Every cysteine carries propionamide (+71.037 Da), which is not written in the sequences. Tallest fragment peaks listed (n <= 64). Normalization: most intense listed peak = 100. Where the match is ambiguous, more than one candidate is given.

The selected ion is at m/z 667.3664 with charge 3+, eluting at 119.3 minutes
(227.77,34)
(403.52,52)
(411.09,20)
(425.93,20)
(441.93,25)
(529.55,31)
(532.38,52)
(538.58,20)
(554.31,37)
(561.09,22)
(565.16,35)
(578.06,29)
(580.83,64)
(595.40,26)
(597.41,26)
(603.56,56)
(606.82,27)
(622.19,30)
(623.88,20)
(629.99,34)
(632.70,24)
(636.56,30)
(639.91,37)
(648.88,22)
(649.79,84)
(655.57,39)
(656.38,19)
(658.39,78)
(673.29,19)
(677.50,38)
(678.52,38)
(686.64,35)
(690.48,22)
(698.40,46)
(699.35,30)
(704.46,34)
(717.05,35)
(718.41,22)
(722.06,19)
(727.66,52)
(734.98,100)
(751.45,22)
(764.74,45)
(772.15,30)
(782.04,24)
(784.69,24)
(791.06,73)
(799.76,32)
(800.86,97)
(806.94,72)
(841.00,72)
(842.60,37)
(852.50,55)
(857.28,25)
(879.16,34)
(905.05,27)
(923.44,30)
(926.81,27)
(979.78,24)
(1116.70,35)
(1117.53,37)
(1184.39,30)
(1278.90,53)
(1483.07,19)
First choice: ELTLDKLLAGELTAEDLR
Confidence in the match: very likely
Modified residues: none | Theoretical neutral mass: 1999.0837 Da | Explained intensity: 18% | Bond coverage: 6 of 17 | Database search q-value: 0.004 | Source protein: Propanediol dehydratase small subunit PduE (pduE, A0A4V1GM22) | Residues: 59-76 | Precursor neutral mass: 1999.077 Da
Matched peaks:
(227.77,34) (unassigned)
(403.52,52) (y_3+)
(411.09,20) (unassigned)
(425.93,20) (unassigned)
(441.93,25) (unassigned)
(529.55,31) (unassigned)
(532.38,52) (y_4+)
(538.58,20) (unassigned)
(554.31,37) (unassigned)
(561.09,22) (unassigned)
(565.16,35) (unassigned)
(578.06,29) (unassigned)
(580.83,64) (unassigned)
(595.40,26) (unassigned)
(597.41,26) (unassigned)
(603.56,56) (y_5+)
(606.82,27) (unassigned)
(622.19,30) (unassigned)
(623.88,20) (unassigned)
(629.99,34) (unassigned)
(632.70,24) (unassigned)
(636.56,30) (unassigned)
(639.91,37) (unassigned)
(648.88,22) (b_12++)
(649.79,84) (unassigned)
(655.57,39) (unassigned)
(656.38,19) (unassigned)
(658.39,78) (unassigned)
(673.29,19) (unassigned)
(677.50,38) (unassigned)
(678.52,38) (unassigned)
(686.64,35) (unassigned)
(690.48,22) (unassigned)
(698.40,46) (unassigned)
(699.35,30) (unassigned)
(704.46,34) (y_6+)
(717.05,35) (unassigned)
(718.41,22) (unassigned)
(722.06,19) (unassigned)
(727.66,52) (unassigned)
(734.98,100) (b_14++)
(751.45,22) (unassigned)
(764.74,45) (unassigned)
(772.15,30) (unassigned)
(782.04,24) (unassigned)
(784.69,24) (unassigned)
(791.06,73) (unassigned)
(799.76,32) (b_15++)
(800.86,97) (unassigned)
(806.94,72) (unassigned)
(841.00,72) (unassigned)
(842.60,37) (unassigned)
(852.50,55) (unassigned)
(857.28,25) (b_16++)
(879.16,34) (unassigned)
(905.05,27) (unassigned)
(923.44,30) (unassigned)
(926.81,27) (b_8+)
(979.78,24) (b_9-H2O+)
(1116.70,35) (unassigned)
(1117.53,37) (unassigned)
(1184.39,30) (unassigned)
(1278.90,53) (unassigned)
(1483.07,19) (unassigned)

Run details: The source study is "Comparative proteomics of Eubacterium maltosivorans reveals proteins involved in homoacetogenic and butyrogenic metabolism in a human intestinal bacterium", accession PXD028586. The sample comes from Eubacterium maltosivorans. For digestion, trypsin was used. Tandem mass spectra were obtained on LTQ Orbitrap by means of CID fragmentation. MS2 resolution: low (0.5 m/z tolerance).